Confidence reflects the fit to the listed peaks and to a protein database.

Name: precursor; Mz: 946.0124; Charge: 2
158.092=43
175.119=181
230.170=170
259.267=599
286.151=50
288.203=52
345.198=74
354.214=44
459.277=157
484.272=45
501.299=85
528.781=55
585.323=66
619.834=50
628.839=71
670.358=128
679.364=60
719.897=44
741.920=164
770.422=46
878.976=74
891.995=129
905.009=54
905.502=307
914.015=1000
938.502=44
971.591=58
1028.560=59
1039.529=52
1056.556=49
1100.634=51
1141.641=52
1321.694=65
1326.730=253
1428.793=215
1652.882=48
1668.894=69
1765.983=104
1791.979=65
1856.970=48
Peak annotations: 175.12 y1 +R; 288.20 y2 +L; 345.20 b1 +[+229.1629]-D; 501.30 b2 +R; 1056.56 b7; 528.78 b7 2+; 585.32 b8 2+ +I; 628.84 b9 2+ +S; 679.36 b10 2+ +T; 158.09 y1-NH3; 971.59 y9-CH4SO; 1100.63 y10-CH4SO; 1326.73 y12-CH4SO; 484.27 b2-NH3; 1039.53 b7-NH3; 619.83 b9-H2O 2+; 670.36 b10-H2O 2+; 719.90 b11-H2O 2+; 1028.56 a7; 914.02 prec-CH4SO 2+; 230.17 tag ion
Candidate peptides:
#1 [+229.1629]-DRPEETVISTVM[+15.9949]LR, 99%
PTMs: a TMT 6/10/11-plex tag on the N-terminus and oxidation on M12 | Calculated monoisotopic mass: 1890.0084 Da | Error: +1.0 ppm | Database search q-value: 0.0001 | Protein match: Ribonuclease R (rnr, O32231) | Measured neutral mass: 1890.010 Da | Order not shown by the fragments: P3-V7, V11-M12

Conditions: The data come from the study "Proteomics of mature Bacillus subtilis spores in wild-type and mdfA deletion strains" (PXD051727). The sample is from Bacillus subtilis PY79. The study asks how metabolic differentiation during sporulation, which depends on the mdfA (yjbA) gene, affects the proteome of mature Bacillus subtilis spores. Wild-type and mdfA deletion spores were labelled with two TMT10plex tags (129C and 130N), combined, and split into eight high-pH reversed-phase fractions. The sample: strain: PY79; material: mature spores; extract: high pH reversed-phase peptide fraction; fraction: 3. Protease used: trypsin. MS used: Orbitrap Fusion.